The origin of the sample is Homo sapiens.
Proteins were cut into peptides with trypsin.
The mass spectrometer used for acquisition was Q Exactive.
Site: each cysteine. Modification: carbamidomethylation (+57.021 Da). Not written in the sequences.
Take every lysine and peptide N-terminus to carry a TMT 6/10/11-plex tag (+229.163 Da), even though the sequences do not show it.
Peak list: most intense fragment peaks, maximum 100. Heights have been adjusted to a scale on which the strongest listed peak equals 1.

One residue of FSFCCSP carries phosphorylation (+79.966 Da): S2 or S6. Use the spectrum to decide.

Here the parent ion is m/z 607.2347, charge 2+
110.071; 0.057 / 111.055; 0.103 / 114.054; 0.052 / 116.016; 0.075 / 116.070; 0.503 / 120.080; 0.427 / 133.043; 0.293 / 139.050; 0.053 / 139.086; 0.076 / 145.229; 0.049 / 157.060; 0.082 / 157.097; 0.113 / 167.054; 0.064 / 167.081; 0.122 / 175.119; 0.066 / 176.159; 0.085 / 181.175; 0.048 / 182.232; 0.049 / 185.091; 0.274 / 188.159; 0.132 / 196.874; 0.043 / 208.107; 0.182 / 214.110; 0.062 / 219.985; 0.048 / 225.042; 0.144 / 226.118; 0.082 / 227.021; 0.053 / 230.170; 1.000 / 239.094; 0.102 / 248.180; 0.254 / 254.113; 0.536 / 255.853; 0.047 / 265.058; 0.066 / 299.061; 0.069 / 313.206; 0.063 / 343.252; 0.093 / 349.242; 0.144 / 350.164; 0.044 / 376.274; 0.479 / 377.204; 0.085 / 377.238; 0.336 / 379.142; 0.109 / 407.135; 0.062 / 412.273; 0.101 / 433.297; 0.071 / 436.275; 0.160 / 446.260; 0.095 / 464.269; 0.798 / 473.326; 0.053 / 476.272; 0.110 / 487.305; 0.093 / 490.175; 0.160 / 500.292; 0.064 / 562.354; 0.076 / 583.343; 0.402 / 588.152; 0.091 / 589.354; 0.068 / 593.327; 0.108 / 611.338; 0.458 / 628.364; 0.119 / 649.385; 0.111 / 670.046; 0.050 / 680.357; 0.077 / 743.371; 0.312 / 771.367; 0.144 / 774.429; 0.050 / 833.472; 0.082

The modification resides on S6; written in full, FSFCCS(ph)P. Placement on S6 fits b2 at 464.269, b3 at 611.338 and b4 at 771.367; placement on S2 does not.

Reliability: very strong, 99%
Explained peaks: y1 (116.070), b1 (377.238), b2 (464.269), b3 (611.338), b4 (771.367), y2-H3PO4 (185.091), y2-H2O (265.058), b2-H2O (446.260), b3-H2O (593.327), a1 (349.242), a2 (436.275), a3 (583.343), a4 (743.371), imm. F (120.080), imm. C(cam) (133.043), intact tag (230.170)